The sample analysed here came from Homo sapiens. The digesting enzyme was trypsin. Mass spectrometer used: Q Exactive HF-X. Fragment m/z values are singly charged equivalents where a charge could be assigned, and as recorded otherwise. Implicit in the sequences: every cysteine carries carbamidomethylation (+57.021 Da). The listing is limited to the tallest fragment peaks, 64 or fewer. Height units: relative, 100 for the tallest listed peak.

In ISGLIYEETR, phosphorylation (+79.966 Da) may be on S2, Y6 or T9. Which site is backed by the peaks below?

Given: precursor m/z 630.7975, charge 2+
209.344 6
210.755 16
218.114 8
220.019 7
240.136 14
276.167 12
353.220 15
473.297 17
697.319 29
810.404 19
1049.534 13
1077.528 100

The modification is on S2: IS(ph)GLIYEETR. S2 fits y5 at 697.319 and y6 at 810.404; the alternative, Y6, fails to. The evidence from y2 at 276.167, y5 at 697.319 and y6 at 810.404 fits S2 and not T9.

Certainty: firm
Identified fragments:
- 276.167: y2
- 697.319: y5
- 810.404: y6
- 1049.534: y9-H3PO4
- 240.136: b3-H3PO4
- 353.220: b4-H3PO4